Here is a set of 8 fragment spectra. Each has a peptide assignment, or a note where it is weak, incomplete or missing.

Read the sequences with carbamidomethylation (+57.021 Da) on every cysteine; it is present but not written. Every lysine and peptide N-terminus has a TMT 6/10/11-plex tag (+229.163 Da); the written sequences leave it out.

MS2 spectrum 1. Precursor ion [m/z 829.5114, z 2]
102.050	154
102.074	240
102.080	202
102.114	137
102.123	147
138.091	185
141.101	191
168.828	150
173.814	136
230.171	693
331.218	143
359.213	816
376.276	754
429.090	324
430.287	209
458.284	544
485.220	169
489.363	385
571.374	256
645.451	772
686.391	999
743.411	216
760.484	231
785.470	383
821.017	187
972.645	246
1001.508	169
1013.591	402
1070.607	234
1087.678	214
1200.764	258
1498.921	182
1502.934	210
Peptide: EVLDVLDGVLK
Confidence: 0.99
Chemical formula: C70[13C]8H134N14[15N]2O22
Bond coverage: 10 of 10
Protein: Small ribosomal subunit protein mS27 (Mrps27, D4A3E8)
Explained peaks: 376.276 y(1) | 489.363 y(2) | 645.451 y(4) | 760.484 y(5) | 972.645 y(7) | 1087.678 y(8) | 1200.764 y(9) | 359.213 b(1) | 458.284 b(2) | 571.374 b(3) | 686.391 b(4) | 785.470 b(5) | 1013.591 b(7) | 1070.607 b(8) | 331.218 a(1) | 430.287 a(2) | 821.017 precursor-NH3^2 | 230.171 intact tag

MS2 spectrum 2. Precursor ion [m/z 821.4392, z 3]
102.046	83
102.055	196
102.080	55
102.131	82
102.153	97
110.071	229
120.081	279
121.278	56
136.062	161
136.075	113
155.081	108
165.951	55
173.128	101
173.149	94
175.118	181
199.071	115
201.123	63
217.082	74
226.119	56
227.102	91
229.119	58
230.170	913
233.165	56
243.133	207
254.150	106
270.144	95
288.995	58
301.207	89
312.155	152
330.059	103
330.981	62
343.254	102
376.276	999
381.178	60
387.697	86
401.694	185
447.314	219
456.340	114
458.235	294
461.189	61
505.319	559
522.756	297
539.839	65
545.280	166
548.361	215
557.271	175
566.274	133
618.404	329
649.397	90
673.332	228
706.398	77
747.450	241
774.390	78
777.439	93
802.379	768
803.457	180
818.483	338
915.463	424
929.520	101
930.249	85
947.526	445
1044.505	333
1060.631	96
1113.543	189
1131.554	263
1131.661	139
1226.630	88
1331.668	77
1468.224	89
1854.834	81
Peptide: AEDQELESLSAIEAELEK
Confidence: 0.99
Chemical formula: C100[13C]8H178N22[15N]2O40
Bond coverage: 12 of 17
Protein: Chromogranin-A (Chga, P10354)
Explained peaks: 376.276 y(1) | 505.319 y(2) | 618.404 y(3) | 747.450 y(4) | 818.483 y(5) | 947.526 y(6) | 301.207 b(1) | 545.280 b(3) | 673.332 b(4) | 802.379 b(5) | 915.463 b(6) | 1044.505 b(7) | 929.520 y(6)-H2O | 173.128 internal SL-CO | 199.071 internal ES-H2O | 201.123 internal SL | 217.082 internal ES | 243.133 internal EL | 102.055 E immonium | 230.170 intact tag

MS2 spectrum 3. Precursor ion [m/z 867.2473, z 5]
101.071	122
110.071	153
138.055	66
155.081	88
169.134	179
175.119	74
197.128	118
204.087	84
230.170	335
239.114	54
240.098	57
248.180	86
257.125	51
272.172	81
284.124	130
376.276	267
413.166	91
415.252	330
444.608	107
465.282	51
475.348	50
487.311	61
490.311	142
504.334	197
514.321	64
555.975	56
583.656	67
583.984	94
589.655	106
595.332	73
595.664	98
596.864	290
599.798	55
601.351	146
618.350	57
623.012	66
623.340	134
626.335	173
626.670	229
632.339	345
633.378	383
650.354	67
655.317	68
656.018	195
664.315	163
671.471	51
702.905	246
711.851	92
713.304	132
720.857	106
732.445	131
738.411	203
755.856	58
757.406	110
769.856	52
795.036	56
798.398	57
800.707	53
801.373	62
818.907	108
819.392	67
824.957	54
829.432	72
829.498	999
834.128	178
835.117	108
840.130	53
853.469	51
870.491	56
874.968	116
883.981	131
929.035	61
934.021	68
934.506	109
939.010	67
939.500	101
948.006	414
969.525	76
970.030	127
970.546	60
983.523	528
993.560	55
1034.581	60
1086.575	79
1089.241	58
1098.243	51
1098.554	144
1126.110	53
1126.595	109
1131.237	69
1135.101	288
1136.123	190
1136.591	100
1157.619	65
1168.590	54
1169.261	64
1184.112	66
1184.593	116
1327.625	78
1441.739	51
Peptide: NGLSHPKPDSSSTQAPGEES[Phospho]ETEKEIPVEQK
Confidence: 0.60
Other candidates: NGLSHPKPDSSSTQAPGEESET[Phospho]EKEIPVEQK - 0.35
These differ only in where the modification sits.
Explained peaks (best match): 376.276 y(1) | 504.334 y(2) | 633.378 y(3) | 732.445 y(4) | 829.498 y(5) | 415.252 y(5)^2 | 514.321 b(3) | 601.351 b(4) | 738.411 b(5) | 596.864 b(7)^2 | 702.905 b(9)^2 | 555.975 b(12)^3 | 883.981 b(13)^2 | 589.655 b(13)^3 | 948.006 b(14)^2 | 632.339 b(14)^3 | 983.523 b(15)^2 | 656.018 b(15)^3 | 487.311 y(2)-NH3 | 1086.575 y(15)-H3PO4^2 | 1135.101 y(16)-H3PO4^2 | 874.968 b(13)-H2O^2 | 939.500 b(14)-NH3^2 | 155.081 internal PG | 169.134 internal PV-CO | 197.128 internal PV | 284.124 internal PGE | 413.166 internal PGEE | 101.071 Q immonium | 110.071 H immonium | 230.170 intact tag

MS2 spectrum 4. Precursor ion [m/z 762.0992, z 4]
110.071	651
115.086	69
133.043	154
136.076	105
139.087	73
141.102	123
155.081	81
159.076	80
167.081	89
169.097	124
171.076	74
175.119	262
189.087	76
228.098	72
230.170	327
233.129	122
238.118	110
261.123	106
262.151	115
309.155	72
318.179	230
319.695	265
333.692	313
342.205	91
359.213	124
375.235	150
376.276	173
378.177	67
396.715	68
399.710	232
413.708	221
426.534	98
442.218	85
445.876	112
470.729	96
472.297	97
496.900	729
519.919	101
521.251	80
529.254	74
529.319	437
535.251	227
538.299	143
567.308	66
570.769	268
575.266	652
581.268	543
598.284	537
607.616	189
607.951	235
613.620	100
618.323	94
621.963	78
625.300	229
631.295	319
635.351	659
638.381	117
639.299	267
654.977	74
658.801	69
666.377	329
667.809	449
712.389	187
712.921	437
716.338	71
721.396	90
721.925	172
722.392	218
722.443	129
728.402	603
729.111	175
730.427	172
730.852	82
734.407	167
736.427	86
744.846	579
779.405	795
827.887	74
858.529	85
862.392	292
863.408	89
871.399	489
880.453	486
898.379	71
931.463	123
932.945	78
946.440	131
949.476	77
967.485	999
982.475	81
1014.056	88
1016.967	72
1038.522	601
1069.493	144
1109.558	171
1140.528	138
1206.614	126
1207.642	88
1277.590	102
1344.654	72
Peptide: ELGHCGGEAHGPGPSS[Phospho]PAASTGSPYLSR
Confidence: 0.65
Other candidates: ELGHCGGEAHGPGPS[Phospho]SPAASTGSPYLSR - 0.30
These differ only in where the modification sits.
Protein: Serine/threonine-protein kinase LMTK2 (Lmtk2, D3ZBH5)
Explained peaks (best match): 175.119 y(1) | 262.151 y(2) | 375.235 y(3) | 538.299 y(4) | 635.351 y(5) | 318.179 y(5)^2 | 779.405 y(7) | 880.453 y(8) | 967.485 y(9) | 1038.522 y(10) | 1109.558 y(11) | 1206.614 y(12) | 359.213 b(1) | 472.297 b(2) | 529.319 b(3) | 666.377 b(4) | 333.692 b(4)^2 | 413.708 b(5)^2 | 442.218 b(6)^2 | 470.729 b(7)^2 | 1069.493 b(8) | 535.251 b(8)^2 | 1140.528 b(9) | 570.769 b(9)^2 | 1277.590 b(10) | 639.299 b(10)^2 | 426.534 b(10)^3 | 667.809 b(11)^2 | 716.338 b(12)^2 | 744.846 b(13)^2 | 496.900 b(13)^3 | 529.254 b(14)^3 | 618.323 y(5)-NH3 | 949.476 y(9)-H2O | 658.801 b(11)-H2O^2 | 827.887 b(15)-H2O^2 | 871.399 b(16)-H3PO4^2 | 638.381 a(4) | 141.102 internal PA-CO | 155.081 internal GP | 159.076 internal AS | 169.097 internal PA | 171.076 internal ST-H2O | 189.087 internal ST | 233.129 internal PY-CO | 261.123 internal PY | 309.155 internal GPGP | 110.071 H immonium | 133.043 C(cam) immonium | 136.076 Y immonium | 230.170 intact tag

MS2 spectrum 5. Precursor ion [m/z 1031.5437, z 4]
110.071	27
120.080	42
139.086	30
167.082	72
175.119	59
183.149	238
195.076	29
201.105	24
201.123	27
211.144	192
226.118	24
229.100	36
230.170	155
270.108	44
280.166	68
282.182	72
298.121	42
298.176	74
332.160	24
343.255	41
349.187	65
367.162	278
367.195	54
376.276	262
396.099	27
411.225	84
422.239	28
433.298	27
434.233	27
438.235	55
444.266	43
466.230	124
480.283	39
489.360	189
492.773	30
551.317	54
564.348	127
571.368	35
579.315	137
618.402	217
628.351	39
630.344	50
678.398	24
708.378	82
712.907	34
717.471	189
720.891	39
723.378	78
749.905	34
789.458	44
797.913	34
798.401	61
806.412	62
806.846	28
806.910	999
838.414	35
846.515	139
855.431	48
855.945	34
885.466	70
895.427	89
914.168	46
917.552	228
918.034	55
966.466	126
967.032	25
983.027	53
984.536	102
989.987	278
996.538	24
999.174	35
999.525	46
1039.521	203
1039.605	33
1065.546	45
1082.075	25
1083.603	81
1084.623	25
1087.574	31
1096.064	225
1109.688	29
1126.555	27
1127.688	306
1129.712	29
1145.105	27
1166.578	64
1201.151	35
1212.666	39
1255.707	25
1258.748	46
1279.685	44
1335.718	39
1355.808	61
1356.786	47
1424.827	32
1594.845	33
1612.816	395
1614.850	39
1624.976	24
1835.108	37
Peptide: EAVRPSAVSEGQGDPPGDVLPISLS[Phospho]PMPLAEVELK
Confidence: 0.90
Other candidates: EAVRPSAVSEGQGDPPGDVLPIS[Phospho]LSPMPLAEVELK - 0.05
These differ only in where the modification sits.
Chemical formula: C173[13C]8H299N42[15N]2O60PS
Bond coverage: 16 of 34
Protein: GRIP1-associated protein 1 (Gripap1, Q9JHZ4)
Explained peaks (best match): 376.276 y(1) | 489.360 y(2) | 618.402 y(3) | 717.471 y(4) | 846.515 y(5) | 917.552 y(6) | 1127.688 y(8) | 564.348 y(8)^2 | 678.398 y(10)^2 | 1039.605 b(8) | 628.351 b(10)^2 | 720.891 b(12)^2 | 1612.816 b(14) | 806.910 b(14)^2 | 855.431 b(15)^2 | 989.987 b(18)^2 | 1039.521 b(19)^2 | 1096.064 b(20)^2 | 1109.688 y(8)-H2O | 712.907 y(11)-H3PO4^2 | 918.034 y(15)-H3PO4^2 | 797.913 b(14)-H2O^2 | 798.401 b(14)-NH3^2 | 183.149 internal LP-CO | 201.105 internal PM-CO | 201.123 internal IS | 211.144 internal LP | 229.100 internal PM | 270.108 internal GDP | 280.166 internal PIS-H2O | 282.182 internal PLA | 298.176 internal PIS | 367.162 internal GDPP | 396.099 internal S[Phospho]PM | 411.225 internal PLAE | 466.230 internal PPGDV | 579.315 internal PPGDVL | 230.170 intact tag

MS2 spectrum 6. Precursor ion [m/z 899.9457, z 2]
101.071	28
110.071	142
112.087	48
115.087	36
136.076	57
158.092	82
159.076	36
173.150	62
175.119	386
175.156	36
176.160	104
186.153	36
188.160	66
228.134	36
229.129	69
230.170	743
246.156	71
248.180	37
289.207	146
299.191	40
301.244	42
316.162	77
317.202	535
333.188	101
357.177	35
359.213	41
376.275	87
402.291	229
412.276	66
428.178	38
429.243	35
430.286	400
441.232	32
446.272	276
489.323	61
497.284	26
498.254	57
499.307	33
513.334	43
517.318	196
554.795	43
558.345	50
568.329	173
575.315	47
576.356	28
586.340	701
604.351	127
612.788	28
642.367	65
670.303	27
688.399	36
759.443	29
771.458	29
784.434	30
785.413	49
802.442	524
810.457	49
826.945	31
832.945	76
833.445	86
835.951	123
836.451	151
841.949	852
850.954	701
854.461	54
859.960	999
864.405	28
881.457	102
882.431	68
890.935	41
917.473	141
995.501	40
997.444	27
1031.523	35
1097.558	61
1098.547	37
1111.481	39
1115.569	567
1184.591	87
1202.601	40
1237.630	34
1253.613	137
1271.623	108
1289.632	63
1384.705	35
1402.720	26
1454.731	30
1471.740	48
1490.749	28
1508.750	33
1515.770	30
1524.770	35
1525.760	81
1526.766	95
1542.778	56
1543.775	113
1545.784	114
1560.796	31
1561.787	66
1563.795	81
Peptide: SLSS[Phospho]PTDNLELSAR
Confidence: 0.98
Chemical formula: C69[13C]4H125N19[15N]O30P
Bond coverage: 12 of 13
Protein: ARF GTPase-activating protein GIT1 (Git1, Q9Z272)
Explained peaks: 175.119 y(1) | 246.156 y(2) | 333.188 y(3) | 446.272 y(4) | 575.315 y(5) | 688.399 y(6) | 802.442 y(7) | 917.473 y(8) | 1115.569 y(10) | 317.202 b(1) | 430.286 b(2) | 517.318 b(3) | 997.444 b(7) | 1111.481 b(8) | 158.092 y(1)-NH3 | 229.129 y(2)-NH3 | 316.162 y(3)-NH3 | 429.243 y(4)-NH3 | 785.413 y(7)-NH3 | 1097.558 y(10)-H2O | 1098.547 y(10)-NH3 | 1184.591 y(11)-H3PO4 | 1271.623 y(12)-H3PO4 | 1384.705 y(13)-H3PO4 | 412.276 b(2)-H2O | 499.307 b(3)-H2O | 586.340 b(4)-H3PO4 | 784.434 b(6)-H3PO4 | 864.405 b(6)-H2O | 289.207 a(1) | 402.291 a(2) | 489.323 a(3) | 850.954 precursor-H3PO4^2 | 890.935 precursor-H2O^2 | 159.076 internal SA | 228.134 internal NL | 357.177 internal NLE | 428.178 internal PTDN | 670.303 internal PTDNLE | 112.087 R-NH3 immonium | 230.170 intact tag

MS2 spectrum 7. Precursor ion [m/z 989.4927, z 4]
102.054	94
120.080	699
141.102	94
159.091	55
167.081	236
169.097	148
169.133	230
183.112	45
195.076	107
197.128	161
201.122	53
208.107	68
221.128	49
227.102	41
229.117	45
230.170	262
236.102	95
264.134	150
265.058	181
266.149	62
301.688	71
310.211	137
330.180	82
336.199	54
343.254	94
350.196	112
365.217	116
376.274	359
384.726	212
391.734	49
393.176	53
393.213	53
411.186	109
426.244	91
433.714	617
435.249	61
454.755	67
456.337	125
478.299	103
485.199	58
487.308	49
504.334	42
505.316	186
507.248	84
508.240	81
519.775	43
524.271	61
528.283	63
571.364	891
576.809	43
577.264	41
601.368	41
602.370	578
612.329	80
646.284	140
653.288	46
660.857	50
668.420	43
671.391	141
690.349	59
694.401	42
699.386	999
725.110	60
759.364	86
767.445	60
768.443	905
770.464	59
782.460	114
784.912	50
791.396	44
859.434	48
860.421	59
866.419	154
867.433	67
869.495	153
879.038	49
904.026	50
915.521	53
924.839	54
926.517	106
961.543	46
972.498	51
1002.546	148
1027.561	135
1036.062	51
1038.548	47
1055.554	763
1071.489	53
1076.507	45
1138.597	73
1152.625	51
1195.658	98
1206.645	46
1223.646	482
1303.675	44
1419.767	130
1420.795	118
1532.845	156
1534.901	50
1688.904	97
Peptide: ILDPNSGEPAPVLSS[Phospho]PPPTDLSTFLSFPS[Phospho]PEK
Confidence: 0.55
Other candidates: ILDPNSGEPAPVLSSPPPTDLS[Phospho]TFLSFPS[Phospho]PEK - 0.15; ILDPNSGEPAPVLSSPPPTDLST[Phospho]FLSFPS[Phospho]PEK - 0.10; ILDPNSGEPAPVLS[Phospho]SPPPTDLSTFLSFPS[Phospho]PEK - 0.10
These differ only in where the modification sits.
Protein: Ran GTPase-activating protein 1 (Rangap1, A0A0G2K5R3)
Explained peaks (best match): 376.274 y(1) | 505.316 y(2) | 602.370 y(3) | 301.688 y(3)^2 | 866.419 y(5) | 433.714 y(5)^2 | 507.248 y(6)^2 | 343.254 b(1) | 456.337 b(2) | 571.364 b(3) | 668.420 b(4) | 782.460 b(5) | 869.495 b(6) | 926.517 b(7) | 1055.554 b(8) | 1223.646 b(10) | 1419.767 b(12) | 1532.845 b(13) | 487.308 y(2)-H2O | 671.391 y(4)-H3PO4 | 336.199 y(4)-H3PO4^2 | 768.443 y(5)-H3PO4 | 384.726 y(5)-H3PO4^2 | 1002.546 y(7)-H3PO4 | 1303.675 b(11)-NH3 | 1688.904 b(15)-H3PO4 | 1027.561 a(8) | 141.102 internal PA-CO | 169.097 internal PA | 169.133 internal PV-CO | 183.112 internal LS-H2O | 197.128 internal PV | 201.122 internal LS | 227.102 internal EP | 229.117 internal LD | 265.058 internal S[Phospho]P | 266.149 internal PAP | 310.211 internal PVL | 365.217 internal PAPV | 393.213 internal PPPT | 411.186 internal PPTD | 478.299 internal PAPVL | 485.199 internal PNSGE | 508.240 internal PPPTD | 524.271 internal PPTDL | 102.054 E immonium | 120.080 F immonium | 230.170 intact tag

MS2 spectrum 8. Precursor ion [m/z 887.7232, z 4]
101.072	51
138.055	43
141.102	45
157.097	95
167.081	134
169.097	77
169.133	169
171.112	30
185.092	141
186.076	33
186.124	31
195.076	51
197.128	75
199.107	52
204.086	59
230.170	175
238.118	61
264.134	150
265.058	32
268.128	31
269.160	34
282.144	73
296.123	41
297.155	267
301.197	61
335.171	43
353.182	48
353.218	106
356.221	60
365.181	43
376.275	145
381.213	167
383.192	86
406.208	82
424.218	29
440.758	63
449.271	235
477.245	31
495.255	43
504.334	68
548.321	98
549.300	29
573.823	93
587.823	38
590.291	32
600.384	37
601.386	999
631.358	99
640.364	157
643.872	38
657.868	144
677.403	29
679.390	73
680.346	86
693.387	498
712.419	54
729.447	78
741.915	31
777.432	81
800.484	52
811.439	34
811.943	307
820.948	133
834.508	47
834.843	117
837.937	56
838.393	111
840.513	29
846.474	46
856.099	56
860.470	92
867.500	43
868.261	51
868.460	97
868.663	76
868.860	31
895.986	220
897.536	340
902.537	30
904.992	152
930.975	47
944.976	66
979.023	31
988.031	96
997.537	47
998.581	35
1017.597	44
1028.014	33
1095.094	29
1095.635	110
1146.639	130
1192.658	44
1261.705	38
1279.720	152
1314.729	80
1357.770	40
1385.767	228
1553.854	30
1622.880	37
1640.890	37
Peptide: TAEEKEPAAPAS[Phospho]PAPSPVPSPTPAQPQK
Confidence: 0.85
Other candidates: TAEEKEPAAPASPAPS[Phospho]PVPSPTPAQPQK - 0.15
These differ only in where the modification sits.
Chemical formula: C146[13C]12H255N35[15N]3O51P
Bond coverage: 16 of 27
Protein: MAP7 domain-containing protein 1 (Map7d1, A0A8I5ZM56)
Explained peaks (best match): 376.275 y(1) | 504.334 y(2) | 601.386 y(3) | 301.197 y(3)^2 | 729.447 y(4) | 800.484 y(5) | 897.536 y(6) | 449.271 y(6)^2 | 998.581 y(7) | 1095.635 y(8) | 548.321 y(8)^2 | 1279.720 y(10) | 640.364 y(10)^2 | 1017.597 b(5) | 1146.639 b(6) | 573.823 b(6)^2 | 1314.729 b(8) | 657.868 b(8)^2 | 1385.767 b(9) | 693.387 b(9)^2 | 741.915 b(10)^2 | 1553.854 b(11) | 777.432 b(11)^2 | 944.976 b(14)^2 | 712.419 y(4)-NH3 | 440.758 y(6)-NH3^2 | 1261.705 y(10)-H2O | 631.358 y(10)-H2O^2 | 1622.880 b(12)-H3PO4 | 811.943 b(12)-H3PO4^2 | 860.470 b(13)-H3PO4^2 | 895.986 b(14)-H3PO4^2 | 988.031 b(16)-H3PO4^2 | 1028.014 b(16)-H2O^2 | 1357.770 a(9) | 141.102 internal PA-CO | 157.097 internal PS-CO | 167.081 internal PS-H2O | 169.097 internal PA | 169.133 internal PV-CO | 171.112 internal PT-CO | 185.092 internal PS | 197.128 internal PV | 199.107 internal PT | 264.134 internal PSP-H2O | 265.058 internal S[Phospho]P | 282.144 internal PSP | 297.155 internal PAQ | 353.182 internal PAPS | 381.213 internal PSPV | 383.192 internal PSPT | 495.255 internal PTPAQ | 549.300 internal PAPSPV | 101.072 Q immonium | 230.170 intact tag

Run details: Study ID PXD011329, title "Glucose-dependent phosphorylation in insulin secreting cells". Taxonomy: Rattus norvegicus. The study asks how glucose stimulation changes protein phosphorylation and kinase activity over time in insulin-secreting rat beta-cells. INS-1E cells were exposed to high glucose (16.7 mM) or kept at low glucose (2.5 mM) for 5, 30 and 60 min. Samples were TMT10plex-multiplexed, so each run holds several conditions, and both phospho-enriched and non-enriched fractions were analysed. Proteolytic enzyme: trypsin. The instrument in this experiment was LTQ Orbitrap Elite.